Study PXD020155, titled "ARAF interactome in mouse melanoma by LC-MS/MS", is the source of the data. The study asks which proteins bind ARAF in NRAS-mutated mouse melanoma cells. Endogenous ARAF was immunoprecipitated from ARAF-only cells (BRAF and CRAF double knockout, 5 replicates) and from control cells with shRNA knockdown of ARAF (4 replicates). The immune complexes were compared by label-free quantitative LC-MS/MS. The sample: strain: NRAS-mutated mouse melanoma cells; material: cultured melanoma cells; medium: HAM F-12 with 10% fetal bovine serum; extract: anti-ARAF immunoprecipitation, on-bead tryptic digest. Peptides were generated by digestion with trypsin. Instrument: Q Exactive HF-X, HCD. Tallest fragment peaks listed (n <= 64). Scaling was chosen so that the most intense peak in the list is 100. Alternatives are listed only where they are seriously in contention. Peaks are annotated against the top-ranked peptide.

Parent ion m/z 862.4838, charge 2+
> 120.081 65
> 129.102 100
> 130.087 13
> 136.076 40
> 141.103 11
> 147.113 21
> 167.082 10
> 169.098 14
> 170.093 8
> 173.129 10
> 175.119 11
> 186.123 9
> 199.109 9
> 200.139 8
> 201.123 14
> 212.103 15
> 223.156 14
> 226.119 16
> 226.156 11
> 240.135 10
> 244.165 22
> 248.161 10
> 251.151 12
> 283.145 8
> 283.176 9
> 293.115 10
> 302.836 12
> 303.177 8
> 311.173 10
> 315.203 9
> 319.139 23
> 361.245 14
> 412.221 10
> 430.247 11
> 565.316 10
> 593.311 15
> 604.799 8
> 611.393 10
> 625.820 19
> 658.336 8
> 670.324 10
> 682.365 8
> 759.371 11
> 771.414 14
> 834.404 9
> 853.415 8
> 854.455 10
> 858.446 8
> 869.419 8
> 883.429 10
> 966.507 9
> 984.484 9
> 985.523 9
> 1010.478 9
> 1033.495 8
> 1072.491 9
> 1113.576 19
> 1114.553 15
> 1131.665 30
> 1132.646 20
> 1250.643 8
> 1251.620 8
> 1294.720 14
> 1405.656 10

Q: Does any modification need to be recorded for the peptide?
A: No, none.

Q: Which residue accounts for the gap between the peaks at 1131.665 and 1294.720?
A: gap=163.055; residue=tyrosine (Y); residue mass=163.063

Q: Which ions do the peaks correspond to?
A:
y1-H2O: 129.102
immonium F: 120.081
immonium Y: 136.076
y9: 1131.665
y1: 147.113
b9: 1113.576
b10++: 625.820
b5: 593.311
b2-NH3: 169.098
y10: 1294.720
int. PYIFHI: 771.414
y3: 361.245
y1-NH3: 130.087
b4: 430.247
a5: 565.316
y5: 611.393
y2: 248.161
b2: 186.123
b8: 966.507
b7: 853.415
int. PYIFH: 658.336
b10: 1250.643
b11++: 682.365

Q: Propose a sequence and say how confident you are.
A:
  KGLMYPYIFHILTK	99%